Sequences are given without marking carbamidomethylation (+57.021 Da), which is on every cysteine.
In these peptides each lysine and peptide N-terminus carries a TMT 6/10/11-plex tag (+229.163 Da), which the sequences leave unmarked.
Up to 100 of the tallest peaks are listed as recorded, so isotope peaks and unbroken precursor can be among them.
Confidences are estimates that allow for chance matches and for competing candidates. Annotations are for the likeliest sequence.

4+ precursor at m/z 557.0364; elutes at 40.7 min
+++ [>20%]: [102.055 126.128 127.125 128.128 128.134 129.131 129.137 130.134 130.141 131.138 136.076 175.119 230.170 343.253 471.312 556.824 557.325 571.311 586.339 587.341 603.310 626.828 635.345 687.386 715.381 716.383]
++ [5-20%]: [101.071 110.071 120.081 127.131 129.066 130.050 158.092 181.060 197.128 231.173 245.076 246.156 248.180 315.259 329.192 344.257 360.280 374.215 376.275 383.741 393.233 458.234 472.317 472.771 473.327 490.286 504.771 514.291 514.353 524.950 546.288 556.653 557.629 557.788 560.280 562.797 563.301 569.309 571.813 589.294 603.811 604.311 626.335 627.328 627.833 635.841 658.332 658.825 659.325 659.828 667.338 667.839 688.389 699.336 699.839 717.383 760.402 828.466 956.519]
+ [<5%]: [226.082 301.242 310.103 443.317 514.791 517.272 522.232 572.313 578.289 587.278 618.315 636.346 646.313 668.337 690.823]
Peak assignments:
* 175.12 = y1 +R
* 246.16 = y2 +A
* 522.23 = y4 +EM[Oxidation]
* 504.77 = y6²⁺ +KE
* 578.29 = y7²⁺ +M[Oxidation]
* 699.34 = y9²⁺ +QN
* 343.25 = b1 +L
* 471.31 = b2 +Q
* 586.34 = b3 +D
* 715.38 = b4 +E
* 828.47 = b5 +I
* 956.52 = b6 +Q
* 158.09 = y1-NH3
* 329.19 = y3-CH4SO
* 458.23 = y4-CH4SO
* 587.28 = y5-CH4SO
* 472.77 = y6-CH4SO²⁺
* 546.29 = y7-CH4SO²⁺
* 667.34 = y9-CH4SO²⁺
* 690.82 = y9-NH3²⁺
* 569.31 = b3-NH3
* 315.26 = a1
* 443.32 = a2
* 687.39 = a4
* 101.07 = immonium Q
* 102.06 = immonium E
* 230.17 = cleaved tag
* 126.13 = reporter
* 127.13 = reporter
* 127.13 = reporter
* 128.13 = reporter
* 128.13 = reporter
* 129.13 = reporter
* 129.14 = reporter
* 130.13 = reporter
* 130.14 = reporter
* 131.14 = reporter
* 231.17 = cleaved tag isotope
* 344.26 = b1 isotope
* 472.32 = b2 isotope
* 587.34 = b3 isotope
* 667.84 = y9-CH4SO²⁺ isotope
* 668.34 = y9-CH4SO²⁺ 2nd isotope
* 688.39 = a4 isotope
* 699.84 = y9²⁺ isotope
* 716.38 = b4 isotope
* 717.38 = b4 2nd isotope
Hits: {"LQDEIQNM[Oxidation]KEEM[Oxidation]AR": 0.99}
Molecular formula: C86[13C]8H159N23[15N]2O32S2 | Backbone bonds with an ion: 11 of 13 | Protein: Vimentin (Vim, P20152) | Residues: 365-378 | Order not shown by the fragments: K9-E10, E11-M12

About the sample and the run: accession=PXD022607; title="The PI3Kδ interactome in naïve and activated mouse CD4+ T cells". The sample analysed here came from Mus musculus. Experimental condition: material: CD4+ T cell blasts; extract: streptavidin affinity purification; mixed: p110δ-AviTag vs control pull-down, unstimulated vs TCR-stimulated. Proteins were cut into peptides with trypsin. Spectra were recorded on Q Exactive Plus using HCD fragmentation.